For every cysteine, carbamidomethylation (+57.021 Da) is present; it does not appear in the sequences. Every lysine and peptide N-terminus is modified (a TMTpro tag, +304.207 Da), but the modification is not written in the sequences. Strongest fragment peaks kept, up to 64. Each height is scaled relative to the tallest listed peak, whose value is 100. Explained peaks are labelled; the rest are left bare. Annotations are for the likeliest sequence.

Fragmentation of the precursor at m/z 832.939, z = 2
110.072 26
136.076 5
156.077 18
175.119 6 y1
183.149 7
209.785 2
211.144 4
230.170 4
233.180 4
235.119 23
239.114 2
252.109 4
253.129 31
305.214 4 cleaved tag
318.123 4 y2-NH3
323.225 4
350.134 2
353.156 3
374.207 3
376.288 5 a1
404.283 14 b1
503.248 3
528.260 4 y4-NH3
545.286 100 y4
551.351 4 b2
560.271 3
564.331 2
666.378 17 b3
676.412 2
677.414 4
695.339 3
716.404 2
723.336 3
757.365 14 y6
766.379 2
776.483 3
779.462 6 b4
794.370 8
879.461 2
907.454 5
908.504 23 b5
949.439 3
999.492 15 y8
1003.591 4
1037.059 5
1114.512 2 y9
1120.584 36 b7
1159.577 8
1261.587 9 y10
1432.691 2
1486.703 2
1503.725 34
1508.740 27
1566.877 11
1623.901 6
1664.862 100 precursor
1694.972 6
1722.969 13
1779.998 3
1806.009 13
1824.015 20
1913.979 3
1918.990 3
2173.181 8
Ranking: {"VFDLEPDPICR": "confident, 99%"}
Calculated monoisotopic mass: 1663.8564 Da
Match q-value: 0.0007
Source protein: Procollagen C-endopeptidase enhancer 1 isoform X1 (PCOLCE, A0A9F5N041)
Protein's organism: Python bivittatus

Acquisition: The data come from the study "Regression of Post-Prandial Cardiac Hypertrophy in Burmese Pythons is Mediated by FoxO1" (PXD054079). The sample was obtained from Python bivittatus. Proteolysis was carried out with trypsin. Spectrometer: Q Exactive HF-X. Fragment m/z values are singly charged equivalents where a charge could be assigned, and as recorded otherwise.